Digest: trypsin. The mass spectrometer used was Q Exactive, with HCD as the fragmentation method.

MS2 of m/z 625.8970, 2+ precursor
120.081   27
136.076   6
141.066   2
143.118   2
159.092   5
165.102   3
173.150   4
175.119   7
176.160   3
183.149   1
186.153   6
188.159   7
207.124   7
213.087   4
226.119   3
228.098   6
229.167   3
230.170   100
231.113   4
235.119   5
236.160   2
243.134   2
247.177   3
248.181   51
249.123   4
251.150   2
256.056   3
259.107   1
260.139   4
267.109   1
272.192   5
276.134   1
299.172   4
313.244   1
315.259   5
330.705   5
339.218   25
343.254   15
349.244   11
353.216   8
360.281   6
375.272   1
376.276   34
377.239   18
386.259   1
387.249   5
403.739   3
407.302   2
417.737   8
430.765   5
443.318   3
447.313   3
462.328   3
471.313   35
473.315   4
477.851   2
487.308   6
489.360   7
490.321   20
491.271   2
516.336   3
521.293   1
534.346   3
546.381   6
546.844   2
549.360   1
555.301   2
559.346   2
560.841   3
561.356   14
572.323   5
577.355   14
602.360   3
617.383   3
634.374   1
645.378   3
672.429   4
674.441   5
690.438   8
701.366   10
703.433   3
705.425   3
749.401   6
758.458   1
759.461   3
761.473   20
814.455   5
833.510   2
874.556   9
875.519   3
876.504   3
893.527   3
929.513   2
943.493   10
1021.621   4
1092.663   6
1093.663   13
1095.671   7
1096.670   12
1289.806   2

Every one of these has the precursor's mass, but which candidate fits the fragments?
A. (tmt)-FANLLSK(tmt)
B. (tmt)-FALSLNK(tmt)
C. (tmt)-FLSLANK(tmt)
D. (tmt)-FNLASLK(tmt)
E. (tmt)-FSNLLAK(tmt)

Choice C, (tmt)-FLSLANK(tmt). Counting the matched b and y ions gives 4 for A, 8 for B, 10 for C, 5 for D and 5 for E.

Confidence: almost certain
Assignments:
120.081  imm. F
230.170  whole tag
299.172  internal LAN
349.244  a1
376.276  y1
377.239  b1
462.328  a2
490.321  b2
549.360  a3
559.346  b3-H2O
561.356  y3
577.355  b3
617.383  p-NH3(2+)
672.429  b4-H2O
674.441  y4
690.438  b4
761.473  b5
874.556  y6
875.519  b6